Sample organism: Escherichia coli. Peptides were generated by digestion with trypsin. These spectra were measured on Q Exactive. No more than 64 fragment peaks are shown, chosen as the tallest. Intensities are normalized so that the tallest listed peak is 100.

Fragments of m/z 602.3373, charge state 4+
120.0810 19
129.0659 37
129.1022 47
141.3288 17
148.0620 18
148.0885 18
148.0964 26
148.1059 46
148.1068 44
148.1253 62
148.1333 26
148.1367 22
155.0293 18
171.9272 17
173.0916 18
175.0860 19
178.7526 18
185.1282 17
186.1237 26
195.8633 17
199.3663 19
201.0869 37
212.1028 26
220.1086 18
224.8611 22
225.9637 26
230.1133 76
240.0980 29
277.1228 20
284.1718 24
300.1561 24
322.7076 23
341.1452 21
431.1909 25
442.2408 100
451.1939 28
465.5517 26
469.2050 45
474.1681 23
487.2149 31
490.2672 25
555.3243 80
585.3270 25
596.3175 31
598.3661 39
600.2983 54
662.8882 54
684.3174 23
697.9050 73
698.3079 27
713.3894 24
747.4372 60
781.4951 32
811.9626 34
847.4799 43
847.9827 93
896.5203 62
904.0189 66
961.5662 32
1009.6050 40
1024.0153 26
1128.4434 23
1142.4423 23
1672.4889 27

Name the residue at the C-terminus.
K (lysine).

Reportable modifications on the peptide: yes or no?
None.

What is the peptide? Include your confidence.
1. EQTQILAEVAEGKIDILIGTHK (99%)

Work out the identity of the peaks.
129.10 is y1-18, 173.09 is internal-AE-28, 185.13 is internal-LA, 186.12 is internal-GK, 201.09 is internal-AE, 230.11 is a2, 240.10 is b2-18, 284.17 is y2, 300.16 is internal-AEV, 341.15 is b3-18, 442.24 is y4, 469.21 is b4-18, 487.21 is b4, 555.32 is y5, 600.30 is b5, 697.91 is y13^2, 713.39 is b6, 747.44 is y14^2, 781.50 is y7, 811.96 is y15^2, 847.48 is y16^2, 896.52 is y8, 904.02 is y17^2, 1009.61 is y9